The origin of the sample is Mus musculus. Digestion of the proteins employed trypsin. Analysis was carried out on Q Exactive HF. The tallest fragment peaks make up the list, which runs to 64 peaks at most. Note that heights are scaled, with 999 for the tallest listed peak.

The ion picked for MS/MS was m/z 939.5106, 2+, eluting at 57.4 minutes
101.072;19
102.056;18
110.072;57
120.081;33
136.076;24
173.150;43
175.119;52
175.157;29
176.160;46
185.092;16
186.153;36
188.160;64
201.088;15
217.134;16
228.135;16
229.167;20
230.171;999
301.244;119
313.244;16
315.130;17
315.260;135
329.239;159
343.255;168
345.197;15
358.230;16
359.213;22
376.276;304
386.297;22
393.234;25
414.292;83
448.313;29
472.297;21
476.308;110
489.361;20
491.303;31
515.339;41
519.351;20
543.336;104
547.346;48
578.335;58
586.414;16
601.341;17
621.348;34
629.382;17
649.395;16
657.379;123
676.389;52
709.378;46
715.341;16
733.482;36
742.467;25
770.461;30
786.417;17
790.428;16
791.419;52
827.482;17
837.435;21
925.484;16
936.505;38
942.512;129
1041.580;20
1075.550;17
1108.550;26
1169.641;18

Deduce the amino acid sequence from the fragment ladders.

Precursor m/z 939.5106 at 2+ works out to 1877.007 Da neutral mass.

The y-ion series, read from the C-terminus, with a start of 19.018 (water plus a proton):
y1 376.276: +357.258 = K(+229.16)
y2 491.303: +115.027 = D
y3 578.335: +87.032 = S
y4 709.378: +131.043 = M
y5 837.435: +128.057 = Q
y6 936.505: +99.070 = V
y8 1108.550: +172.045 = maybe D + G; order not shown
MH+ exceeds the last y ion by 769.46, corresponding to a gap of unknown composition

b series, read from the N-terminus, starting from a proton (1.007):
b1 343.255: +342.248 = L/I with the terminal +229.16
b2 414.292: +71.037 = A
b3 543.336: +129.044 = E
b4 657.379: +114.043 = N
b5 770.461: +113.082 = L/I
b6 827.482: +57.021 = G
b7 942.512: +115.030 = D
b8 1041.580: +99.068 = V
b9 1169.641: +128.061 = Q

With a calculated mass of 1876.997 Da, [+229.1629]-IAENLGDVQMSDK[+229.1629] is the matched peptide. The mass differences alone cannot distinguish L from I.

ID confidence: very high, 99%
Explained peaks:
m/z 101.072: imm Q
m/z 102.056: imm E
m/z 230.171: cleaved tag
m/z 315.130: internal AEN
m/z 315.260: a1
m/z 343.255: b1
m/z 376.276: y1
m/z 386.297: a2
m/z 414.292: b2
m/z 491.303: y2
m/z 515.339: a3
m/z 543.336: b3
m/z 578.335: y3
m/z 629.382: a4
m/z 657.379: b4
m/z 709.378: y4
m/z 742.467: a5
m/z 770.461: b5
m/z 827.482: b6
m/z 837.435: y5
m/z 925.484: b7-NH3
m/z 936.505: y6
m/z 942.512: b7
m/z 1041.580: b8
m/z 1108.550: y8
m/z 1169.641: b9